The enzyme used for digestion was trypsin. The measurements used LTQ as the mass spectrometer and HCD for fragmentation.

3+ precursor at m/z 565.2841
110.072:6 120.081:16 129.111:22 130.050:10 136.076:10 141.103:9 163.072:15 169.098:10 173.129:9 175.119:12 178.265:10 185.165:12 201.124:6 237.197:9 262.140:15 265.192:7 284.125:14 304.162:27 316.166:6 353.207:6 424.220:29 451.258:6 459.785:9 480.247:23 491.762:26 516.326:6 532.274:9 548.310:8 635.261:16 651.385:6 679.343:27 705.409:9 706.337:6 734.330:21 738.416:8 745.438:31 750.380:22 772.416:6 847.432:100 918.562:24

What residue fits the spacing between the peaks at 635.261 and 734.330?
A gap of 99.069 fits valine (V), residue mass 99.068.

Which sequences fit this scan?
1) FAGAC(cam)GAVIPAFLDER: confident, 99%

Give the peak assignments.
120.08: imm. F
141.10: PA-CO internal
169.10: PA internal
175.12: y1
304.16: y2
316.17: PAF internal
424.22: y7^2
532.27: y4
635.26: b7
679.34: y5
706.34: a8
734.33: b8
750.38: y6
847.43: y7

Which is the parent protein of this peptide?
Methylenetetrahydrofolate reductase (metF, Q2K697), residues 219 to 234.

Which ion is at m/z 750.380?
Identity of m/z 750.380: y6 - the last 6 residues (AFLDER), charge 1+.